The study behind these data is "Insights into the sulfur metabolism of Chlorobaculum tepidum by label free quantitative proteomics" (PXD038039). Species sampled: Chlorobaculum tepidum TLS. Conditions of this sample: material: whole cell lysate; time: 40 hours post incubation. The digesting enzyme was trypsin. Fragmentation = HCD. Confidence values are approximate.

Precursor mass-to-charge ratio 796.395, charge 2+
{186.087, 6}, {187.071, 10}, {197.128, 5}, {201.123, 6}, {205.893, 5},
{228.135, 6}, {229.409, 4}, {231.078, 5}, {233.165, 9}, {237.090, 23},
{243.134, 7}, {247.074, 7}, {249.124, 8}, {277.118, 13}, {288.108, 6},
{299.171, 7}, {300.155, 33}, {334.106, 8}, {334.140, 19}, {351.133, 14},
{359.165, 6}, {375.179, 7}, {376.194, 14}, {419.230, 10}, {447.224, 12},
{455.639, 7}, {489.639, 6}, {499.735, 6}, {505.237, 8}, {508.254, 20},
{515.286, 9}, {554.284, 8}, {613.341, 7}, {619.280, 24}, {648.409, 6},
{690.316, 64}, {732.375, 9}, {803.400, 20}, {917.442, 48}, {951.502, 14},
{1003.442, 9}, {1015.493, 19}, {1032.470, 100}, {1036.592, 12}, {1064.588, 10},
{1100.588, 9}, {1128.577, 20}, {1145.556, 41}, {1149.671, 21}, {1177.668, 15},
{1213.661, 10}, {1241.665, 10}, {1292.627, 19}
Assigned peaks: y3 = 376.194 | y4 = 505.237 | y5 = 619.280 | y6 = 690.316 | y7 = 803.400 | y8 = 917.442 | y9 = 1032.470 | y10 = 1145.556 | y11 = 1292.627 | b3 = 300.155 | b4 = 447.224 | y3-NH3 = 359.165 | a4 = 419.230 | internal-AN = 186.087 | internal-GE = 187.071 | internal-NL = 228.135 | internal-EF-CO = 249.124 | internal-EF = 277.118 | internal-NLA = 299.171 | internal-GEF = 334.140
Plausible peptides:
#1 LGEFIDNLANENSR 90%
Mods: none | Theoretical neutral mass: 1590.7638 Da | Matched intensity: 58% | Bonds covered: 9 of 13 | Protein match: non-specific serine/threonine protein kinase (CT1526, Q8KC98) | Organism: Chlorobaculum tepidum | Precursor neutral mass: 1590.775 Da
Likely co-fragmented peptide: AM[Oxidation]RPSGTLNAIINAM[Oxidation] (2+, m/z 796.40): y2 = 237.090 | y3 = 351.133 | b3 = 375.179 | b10 = 1015.493 | b11 = 1128.577 | b12 = 1241.665